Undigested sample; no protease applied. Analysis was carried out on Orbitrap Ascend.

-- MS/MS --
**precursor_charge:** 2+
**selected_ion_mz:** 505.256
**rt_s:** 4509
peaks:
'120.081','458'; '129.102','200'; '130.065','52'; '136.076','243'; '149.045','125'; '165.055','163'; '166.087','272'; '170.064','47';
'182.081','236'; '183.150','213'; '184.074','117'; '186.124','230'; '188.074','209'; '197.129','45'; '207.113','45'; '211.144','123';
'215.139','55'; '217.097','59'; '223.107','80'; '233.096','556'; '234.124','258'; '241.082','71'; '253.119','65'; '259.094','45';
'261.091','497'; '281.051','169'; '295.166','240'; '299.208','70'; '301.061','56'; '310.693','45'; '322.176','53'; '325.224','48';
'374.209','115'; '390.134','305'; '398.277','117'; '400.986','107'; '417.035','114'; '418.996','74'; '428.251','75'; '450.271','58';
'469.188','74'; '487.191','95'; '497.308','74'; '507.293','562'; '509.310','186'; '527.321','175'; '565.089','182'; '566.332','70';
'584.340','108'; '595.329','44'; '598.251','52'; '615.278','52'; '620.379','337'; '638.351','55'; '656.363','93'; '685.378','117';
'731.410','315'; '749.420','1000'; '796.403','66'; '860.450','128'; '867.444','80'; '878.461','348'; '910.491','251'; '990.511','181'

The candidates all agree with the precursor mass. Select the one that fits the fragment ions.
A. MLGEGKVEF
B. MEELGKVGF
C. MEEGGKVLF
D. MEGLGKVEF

B
The counts of b and y ions that match are 2 for A, 11 for B, 7 for C and 4 for D.

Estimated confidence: very strong
Peak labels: y1 at 166.087; y2 at 223.107; y3 at 322.176; y4 at 450.271; y5 at 507.293; y6 at 620.379; y6 2+ at 310.693; y7 at 749.420; y8 at 878.461; b2 at 261.091; b3 at 390.134; y7-H2O at 731.410; y8-H2O at 860.450; a2 at 233.096; int. GK at 186.124; int. EE-H2O at 241.082; int. EE at 259.094; int. LGK at 299.208; int. LGKV at 398.277; int. ELGK at 428.251; immonium F at 120.081